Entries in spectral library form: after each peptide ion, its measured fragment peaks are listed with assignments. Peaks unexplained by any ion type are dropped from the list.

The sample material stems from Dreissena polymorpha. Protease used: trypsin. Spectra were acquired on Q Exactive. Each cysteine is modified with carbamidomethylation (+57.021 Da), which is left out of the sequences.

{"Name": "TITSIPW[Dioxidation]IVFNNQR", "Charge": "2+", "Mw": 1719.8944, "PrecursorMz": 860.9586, "mz": [1205.606, 215.139, 187.144, 385.208, 1091.528, 777.400, 316.129, 678.334, 429.212, 890.485, 603.306, 1506.775, 1405.715, 316.186, 1318.692, 403.220, 1188.587, 175.119, 528.282, 171.076, 1108.558, 531.263, 498.292, 298.176, 189.087, 120.081, 417.223, 303.178, 288.134, 197.128], "rel": [999, 328, 306, 233, 121, 103, 92, 92, 76, 65, 55, 53, 52, 51, 51, 47, 46, 45, 44, 44, 35, 34, 34, 31, 30, 28, 19, 18, 18, 17], "assignment": ["y_9+", "b_2+", "a_2+", "b_4-H2O+", "y_8-NH3+", "y_6+", "internal PW[Dioxidation]", "y_5+", "internal IPW[Dioxidation]", "y_7+", "y_9++", "y_12+", "y_11+", "b_3+", "y_10+", "b_4+", "y_9-NH3+", "y_1+", "internal PW[Dioxidation]IV", "internal TS-H2O", "y_8+", "y_4+", "b_5-H2O+", "b_3-H2O+", "internal TS", "imm F", "y_3+", "y_2+", "internal PW[Dioxidation]-CO", "b_2-H2O+"]}
Posterior probability: 0.90